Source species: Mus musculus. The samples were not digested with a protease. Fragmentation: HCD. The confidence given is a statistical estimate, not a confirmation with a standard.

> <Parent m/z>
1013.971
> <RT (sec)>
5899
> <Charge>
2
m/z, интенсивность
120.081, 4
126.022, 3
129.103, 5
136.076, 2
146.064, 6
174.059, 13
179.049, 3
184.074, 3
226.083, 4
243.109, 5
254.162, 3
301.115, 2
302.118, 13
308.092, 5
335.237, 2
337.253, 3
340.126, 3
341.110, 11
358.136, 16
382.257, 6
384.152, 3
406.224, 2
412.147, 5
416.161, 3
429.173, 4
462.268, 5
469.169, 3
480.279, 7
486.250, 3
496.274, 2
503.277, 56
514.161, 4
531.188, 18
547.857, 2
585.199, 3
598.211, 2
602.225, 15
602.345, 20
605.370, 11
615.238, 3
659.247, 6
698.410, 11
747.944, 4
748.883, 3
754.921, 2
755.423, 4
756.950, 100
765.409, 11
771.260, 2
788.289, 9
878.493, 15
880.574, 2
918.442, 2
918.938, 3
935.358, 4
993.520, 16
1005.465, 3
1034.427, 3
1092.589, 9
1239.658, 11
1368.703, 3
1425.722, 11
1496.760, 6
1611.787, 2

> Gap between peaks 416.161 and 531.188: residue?
Spacing 115.027 -> aspartate (D), residue mass 115.027.

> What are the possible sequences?
1. (+42.01)-MQNDAGEFVDLYVPRKC - 99%

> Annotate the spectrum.
120.081  Imm-F
136.076  Imm-Y
146.064  a1
174.059  b1
243.109  int(QN)
254.162  int(PR)
301.115  int(NDA)
302.118  b2
358.136  int(QND)
382.257  int(PRK)
406.224  y3
416.161  b3
429.173  int(QNDA)
486.250  y4-NH3
503.277  y4
514.161  b4-NH3
531.188  b4
585.199  b5-NH3
602.225  b5
602.345  y5
659.247  b6
748.883  y13 2+
765.409  y6
771.260  b7-NH3
788.289  b7
878.493  y7
918.442  y16-H2O 2+
918.938  y16-NH3 2+
935.358  b8
993.520  y8
1005.465  prec-NH3 2+
1034.427  b9
1092.589  y9
1239.658  y10
1368.703  y11
1425.722  y12
1496.760  y13
1611.787  y14

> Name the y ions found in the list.
y3, y4, y5, y6, y7, y8, y9, y10, y11, y12, y13 and y14.

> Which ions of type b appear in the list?
b1, b2, b3, b4, b5, b6, b7, b8 and b9.

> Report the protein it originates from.
Small ribosomal subunit protein eS21 (Rps21, Q9CQR2), residues 1 to 17 (not unique: other genes encoding it, 1).